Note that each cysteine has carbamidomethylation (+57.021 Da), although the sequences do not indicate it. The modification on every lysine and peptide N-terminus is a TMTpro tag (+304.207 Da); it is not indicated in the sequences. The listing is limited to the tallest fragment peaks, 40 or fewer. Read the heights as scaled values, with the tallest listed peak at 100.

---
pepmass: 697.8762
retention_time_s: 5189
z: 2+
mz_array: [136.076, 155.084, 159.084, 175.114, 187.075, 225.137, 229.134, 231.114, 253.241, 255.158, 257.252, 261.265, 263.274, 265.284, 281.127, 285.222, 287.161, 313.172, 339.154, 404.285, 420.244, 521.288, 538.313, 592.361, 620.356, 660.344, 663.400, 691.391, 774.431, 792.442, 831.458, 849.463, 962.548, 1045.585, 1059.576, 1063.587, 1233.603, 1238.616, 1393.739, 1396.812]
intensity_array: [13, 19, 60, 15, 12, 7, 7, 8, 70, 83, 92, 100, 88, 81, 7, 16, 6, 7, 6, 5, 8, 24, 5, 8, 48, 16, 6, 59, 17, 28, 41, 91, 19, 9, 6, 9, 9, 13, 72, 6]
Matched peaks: 420.244: b1; 521.288: b2; 620.356: b3; 691.391: b4; 792.442: b5; 849.463: b6; 962.548: b7; 1063.587: b8; 774.431: b5-H2O; 831.458: b6-H2O; 1045.585: b8-H2O; 592.361: a3; 663.400: a4
Possible peptides: {"DTVATGLTGAAN": "firm, 99%"}
PTMs: only the fixed ones; Elemental formula: C52[13C]7H100N14[15N]2O22; Intensity explained: 31%; Backbone bonds with an ion: 8 of 11; Observed mass: 1393.738 Da; Cleavage: one end was not made by the enzyme; Order taken from the database: G9-N12

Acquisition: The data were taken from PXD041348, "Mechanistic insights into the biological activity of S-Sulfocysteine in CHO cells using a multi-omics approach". Sample source (organism): Cricetulus griseus. Recorded for this sample: run type: fraction series; strain: CHO-K1 GS; material: cells; extract: tryptic peptides, high pH reversed-phase fraction; fraction: fraction 2. Proteolysis was carried out with trypsin. Acquisition instrument: timsTOF Pro.